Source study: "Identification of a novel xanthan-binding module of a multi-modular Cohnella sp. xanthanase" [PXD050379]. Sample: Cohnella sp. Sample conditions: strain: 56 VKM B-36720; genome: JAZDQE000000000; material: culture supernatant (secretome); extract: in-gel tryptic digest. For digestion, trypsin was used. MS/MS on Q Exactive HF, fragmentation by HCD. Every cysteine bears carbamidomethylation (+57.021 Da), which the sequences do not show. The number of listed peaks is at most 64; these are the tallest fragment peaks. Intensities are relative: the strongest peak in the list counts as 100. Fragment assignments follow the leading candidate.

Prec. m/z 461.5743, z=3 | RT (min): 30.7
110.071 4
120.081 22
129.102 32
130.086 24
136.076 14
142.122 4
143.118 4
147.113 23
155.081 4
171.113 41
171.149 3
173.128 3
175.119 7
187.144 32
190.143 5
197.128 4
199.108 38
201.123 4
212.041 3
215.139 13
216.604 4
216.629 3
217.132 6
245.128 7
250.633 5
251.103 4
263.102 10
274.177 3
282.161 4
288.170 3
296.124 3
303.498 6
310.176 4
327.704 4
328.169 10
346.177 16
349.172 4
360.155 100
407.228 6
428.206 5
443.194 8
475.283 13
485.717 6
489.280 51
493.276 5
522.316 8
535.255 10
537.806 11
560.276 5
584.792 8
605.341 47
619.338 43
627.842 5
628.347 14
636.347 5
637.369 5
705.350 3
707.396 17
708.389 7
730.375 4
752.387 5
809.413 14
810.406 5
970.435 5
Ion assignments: {"175.119": "y1 +R", "560.276": "y6", "349.172": "y7++ +H", "428.206": "y9++ +TG", "970.435": "y10 +D", "485.717": "y10++", "535.255": "y11++ +V", "584.792": "y12++ +V", "215.139": "b2 +LT", "197.128": "b2-H2O", "187.144": "a2", "110.071": "H immonium"}
Peptide: LTVVDTGHGEGAAR (strong)
Mods: none | Calculated mass: 1381.6950 Da | Mass error: +4.4 ppm | Explained intensity: 13% | Protein match: Flotillin family protein (KB449_15910, A0ABT6TI35) | Measured neutral mass: 1381.701 Da